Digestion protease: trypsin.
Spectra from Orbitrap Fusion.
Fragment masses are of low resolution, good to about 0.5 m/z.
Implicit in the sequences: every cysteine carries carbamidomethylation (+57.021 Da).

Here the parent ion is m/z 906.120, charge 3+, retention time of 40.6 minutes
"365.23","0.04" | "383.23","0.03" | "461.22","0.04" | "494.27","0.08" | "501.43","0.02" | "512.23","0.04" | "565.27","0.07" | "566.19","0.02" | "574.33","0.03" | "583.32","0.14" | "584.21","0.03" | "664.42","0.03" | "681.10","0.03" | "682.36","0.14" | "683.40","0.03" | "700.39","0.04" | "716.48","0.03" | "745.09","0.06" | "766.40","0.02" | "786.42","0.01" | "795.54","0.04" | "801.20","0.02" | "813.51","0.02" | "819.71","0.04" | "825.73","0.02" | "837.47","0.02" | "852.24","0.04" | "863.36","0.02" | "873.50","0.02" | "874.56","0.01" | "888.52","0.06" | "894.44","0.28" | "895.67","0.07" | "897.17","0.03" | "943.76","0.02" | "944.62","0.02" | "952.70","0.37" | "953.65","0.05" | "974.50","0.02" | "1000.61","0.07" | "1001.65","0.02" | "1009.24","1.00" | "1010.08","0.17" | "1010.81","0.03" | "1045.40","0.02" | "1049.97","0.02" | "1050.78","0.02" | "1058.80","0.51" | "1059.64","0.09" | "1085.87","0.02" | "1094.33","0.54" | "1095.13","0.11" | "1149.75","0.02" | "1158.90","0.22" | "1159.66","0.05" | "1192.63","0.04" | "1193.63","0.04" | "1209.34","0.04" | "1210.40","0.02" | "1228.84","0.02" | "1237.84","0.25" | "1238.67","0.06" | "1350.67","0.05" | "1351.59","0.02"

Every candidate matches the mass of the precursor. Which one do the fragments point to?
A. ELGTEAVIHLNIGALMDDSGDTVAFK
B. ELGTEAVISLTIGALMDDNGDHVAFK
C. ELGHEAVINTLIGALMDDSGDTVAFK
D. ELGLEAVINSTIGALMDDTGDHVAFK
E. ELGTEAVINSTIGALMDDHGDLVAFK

E, that is, ELGTEAVINSTIGALMDDHGDLVAFK.

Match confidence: confident, 99%
Interpreted peaks:
365.23: y3
383.23: b4-H2O
512.23: b5-H2O
583.32: b6-H2O
584.21: b6-H2O iso1
682.36: b7-H2O
683.40: b7-H2O iso1
700.39: b7
716.48: y13^2
745.09: y14^2
795.54: b8-H2O
852.24: y16^2
952.70: y18^2
1009.24: y19^2
1058.80: y20^2
1094.33: y21^2
1158.90: y22^2
1209.34: y23^2
1237.84: y24^2